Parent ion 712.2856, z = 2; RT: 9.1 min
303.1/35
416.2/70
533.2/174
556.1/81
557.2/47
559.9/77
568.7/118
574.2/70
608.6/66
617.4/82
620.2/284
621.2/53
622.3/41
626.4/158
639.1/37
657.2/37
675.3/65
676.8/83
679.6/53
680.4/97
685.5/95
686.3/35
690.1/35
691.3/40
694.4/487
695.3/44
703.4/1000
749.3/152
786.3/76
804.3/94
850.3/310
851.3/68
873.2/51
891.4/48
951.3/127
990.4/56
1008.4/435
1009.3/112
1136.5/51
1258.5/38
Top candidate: ATDQGTTESTEHM[+15.9949]
How sure: 0.99
Intensity explained: 77% | Cleavages seen: 11 of 12 | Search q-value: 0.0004 | Neutral mass: 1422.557 Da | Specificity: one end was not made by the enzyme | Residues the ladder does not order: T10-E11
Assignments:
y2: 303.1
b4: 416.2
y4: 533.2
b6-H2O: 556.1
y10++: 568.7
b6: 574.2
y11-H2O++: 617.4
y5: 620.2
y5 13C: 621.2
y11++: 626.4
b7-H2O: 657.2
b7: 675.3
y12++: 676.8
parent-H2O++: 703.4
y6: 749.3
b8-H2O: 786.3
b8: 804.3
y7: 850.3
y7 13C: 851.3
b9-H2O: 873.2
b9: 891.4
y8: 951.3
y9-H2O: 990.4
y9: 1008.4
y9 13C: 1009.3
y10: 1136.5
b12: 1258.5

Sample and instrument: Experimental condition: run type: standard; material: synthetic tryptic peptide pool. How were the spectra acquired? On Orbitrap Fusion ETD, using CID. Fragments were measured at unit resolution, so match them within 0.5 m/z. The sample consists of synthetic peptides.